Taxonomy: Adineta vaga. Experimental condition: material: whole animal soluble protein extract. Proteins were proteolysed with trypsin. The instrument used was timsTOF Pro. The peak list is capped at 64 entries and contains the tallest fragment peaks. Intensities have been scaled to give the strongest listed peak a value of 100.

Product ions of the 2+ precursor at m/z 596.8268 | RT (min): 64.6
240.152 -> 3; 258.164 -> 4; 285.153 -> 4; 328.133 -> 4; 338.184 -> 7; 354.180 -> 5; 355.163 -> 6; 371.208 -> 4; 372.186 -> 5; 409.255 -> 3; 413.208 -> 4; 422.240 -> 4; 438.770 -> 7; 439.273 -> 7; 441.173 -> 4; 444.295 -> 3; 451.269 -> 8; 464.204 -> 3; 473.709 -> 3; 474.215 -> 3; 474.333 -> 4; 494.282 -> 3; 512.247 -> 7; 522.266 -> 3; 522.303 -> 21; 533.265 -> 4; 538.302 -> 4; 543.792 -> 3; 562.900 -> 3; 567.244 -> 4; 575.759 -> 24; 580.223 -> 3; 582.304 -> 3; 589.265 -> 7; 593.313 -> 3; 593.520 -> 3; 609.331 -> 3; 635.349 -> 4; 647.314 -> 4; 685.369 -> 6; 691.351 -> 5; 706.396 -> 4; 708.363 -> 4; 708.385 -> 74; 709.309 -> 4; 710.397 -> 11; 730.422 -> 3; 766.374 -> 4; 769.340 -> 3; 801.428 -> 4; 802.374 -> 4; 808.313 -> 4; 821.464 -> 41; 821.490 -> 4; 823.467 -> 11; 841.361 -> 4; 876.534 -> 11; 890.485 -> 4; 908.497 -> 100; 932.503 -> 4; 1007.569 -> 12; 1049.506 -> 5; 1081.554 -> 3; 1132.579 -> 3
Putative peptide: ANVSLWALYR (confidence 0.99)
Modifications: none
Calculated monoisotopic mass: 1191.6400 Da
Matched intensity: 55%
Bonds covered: 7 of 9
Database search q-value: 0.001
Measured neutral mass: 1191.639 Da
Assigned peaks: 285.153 [b3], 338.184 [y2], 354.180 [b4-H2O], 355.163 [b4-NH3], 371.208 [internal-LWA], 372.186 [b4], 451.269 [y3], 522.303 [y4], 691.351 [y5-NH3], 708.385 [y5], 821.464 [y6], 890.485 [y7-H2O], 908.497 [y7], 1007.569 [y8]